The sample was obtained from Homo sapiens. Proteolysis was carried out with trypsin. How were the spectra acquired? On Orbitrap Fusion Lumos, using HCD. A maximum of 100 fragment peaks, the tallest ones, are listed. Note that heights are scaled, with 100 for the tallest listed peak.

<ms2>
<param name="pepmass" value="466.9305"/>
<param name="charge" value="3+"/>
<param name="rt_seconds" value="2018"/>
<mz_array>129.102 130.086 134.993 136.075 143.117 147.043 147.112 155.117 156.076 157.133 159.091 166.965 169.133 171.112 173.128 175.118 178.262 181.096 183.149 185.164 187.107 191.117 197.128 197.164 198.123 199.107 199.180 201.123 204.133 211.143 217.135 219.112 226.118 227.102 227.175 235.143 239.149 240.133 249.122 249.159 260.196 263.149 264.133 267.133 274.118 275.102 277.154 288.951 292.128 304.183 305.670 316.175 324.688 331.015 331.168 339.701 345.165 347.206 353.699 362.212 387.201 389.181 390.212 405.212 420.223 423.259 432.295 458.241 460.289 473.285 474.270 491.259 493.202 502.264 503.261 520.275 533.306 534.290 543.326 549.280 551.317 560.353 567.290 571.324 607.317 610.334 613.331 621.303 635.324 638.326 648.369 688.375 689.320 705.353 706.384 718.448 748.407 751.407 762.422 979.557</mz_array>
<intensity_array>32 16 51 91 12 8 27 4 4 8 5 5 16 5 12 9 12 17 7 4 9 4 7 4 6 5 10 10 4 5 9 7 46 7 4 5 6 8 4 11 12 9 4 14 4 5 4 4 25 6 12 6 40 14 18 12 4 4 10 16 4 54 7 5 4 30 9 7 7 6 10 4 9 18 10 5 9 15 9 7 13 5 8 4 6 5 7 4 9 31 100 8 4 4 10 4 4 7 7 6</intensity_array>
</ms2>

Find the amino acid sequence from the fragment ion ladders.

With a charge of 3+, the precursor at m/z 466.9305 amounts to 1397.770 Da as a neutral molecule.

y ions read from the C-terminal end; the starting point is water plus a proton (19.018):
y1 147.112: +128.094 = K
y2 260.196: +113.084 = L/I
y3 423.259: +163.063 = Y
y4 551.317: +128.058 = Q
y5 648.369: +97.052 = P
y 979.557: +331.188 = a gap, not read here
MH+ minus the last y ion: 419.22 = a gap, not read here

Reading from the N-terminal end, the b series starts at a proton (1.007):
b2 292.128: +291.121 = a mass that would fit Q + Y
b3 420.223: +128.095 = K
b4 567.290: +147.067 = F
b5 638.326: +71.036 = A
b6 751.407: +113.081 = L/I

From these steps alone: [291.121]KFALPQYLK. L = Leu or Ile.

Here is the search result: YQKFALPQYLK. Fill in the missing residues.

291.121: YQ, 291.122 by calculation
Calculated mass 1397.771 Da; observed 1397.770 Da.

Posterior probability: 99%
Fragment matches: 648.369 [y5], 136.075 [Y immonium], 389.181 [internal-PQY], 324.688 [y5++], 129.102 [y1-H2O], 638.326 [b5], 423.259 [y3], 147.112 [y1], 292.128 [b2], 502.264 [internal-LPQY], 130.086 [y1-NH3], 534.290 [y4-NH3], 551.317 [y4], 260.196 [y2], 533.306 [y4-H2O], 567.290 [b4], 460.289 [internal-KFAL], 549.280 [b4-H2O], 751.407 [b6], 316.175 [y5-NH3++], 979.557 [y8], 275.102 [b2-NH3], 405.212 [internal-QYL], 610.334 [a5], 274.118 [b2-H2O], 621.303 [b5-NH3], 264.133 [a2], 347.206 [internal-KFA], 420.223 [b3]